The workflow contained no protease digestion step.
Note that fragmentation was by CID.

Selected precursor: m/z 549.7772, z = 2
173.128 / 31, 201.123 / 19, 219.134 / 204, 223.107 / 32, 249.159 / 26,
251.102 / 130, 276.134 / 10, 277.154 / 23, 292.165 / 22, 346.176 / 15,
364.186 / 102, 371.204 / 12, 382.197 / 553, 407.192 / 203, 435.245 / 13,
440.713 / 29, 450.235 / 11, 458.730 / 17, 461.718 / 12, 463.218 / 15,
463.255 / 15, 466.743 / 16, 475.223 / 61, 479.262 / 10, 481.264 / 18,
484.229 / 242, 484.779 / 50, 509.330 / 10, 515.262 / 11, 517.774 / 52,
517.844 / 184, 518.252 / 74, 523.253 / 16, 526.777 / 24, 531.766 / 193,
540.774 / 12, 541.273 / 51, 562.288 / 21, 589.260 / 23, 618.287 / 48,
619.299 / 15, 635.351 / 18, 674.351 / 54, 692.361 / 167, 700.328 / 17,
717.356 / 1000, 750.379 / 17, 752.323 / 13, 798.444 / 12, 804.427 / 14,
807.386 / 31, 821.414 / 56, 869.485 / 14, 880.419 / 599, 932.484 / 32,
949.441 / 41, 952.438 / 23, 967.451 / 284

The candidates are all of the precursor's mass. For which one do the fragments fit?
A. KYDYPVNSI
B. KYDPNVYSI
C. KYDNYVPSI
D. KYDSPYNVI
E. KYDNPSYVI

B, which is KYDPNVYSI.

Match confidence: near certain, 99%
Fragment assignments:
y_2-18 201.12
y_2 219.13
YS-28 internal 223.11
YS internal 251.10
b_2 292.17
y_3-18 364.19
y_3 382.20
b_3 407.19
b_7^2 440.71
y_4-18 463.26
b_8-18^2 475.22
y_4 481.26
b_8^2 484.23
precursor-18^2 540.77
b_5 618.29
y_6-18 674.35
y_6 692.36
b_6-17 700.33
b_6 717.36
y_7 807.39
b_7 880.42
b_8-18 949.44
y_8-18 952.44
b_8 967.45
Probable co-eluting peptide: LYADVGGKQF [z=2] - b_2 277.15, b_4 463.22, y_4 479.26, b_5 562.29, y_6 635.35, y_7 750.38, b_8 804.43, y_8 821.41, b_9 932.48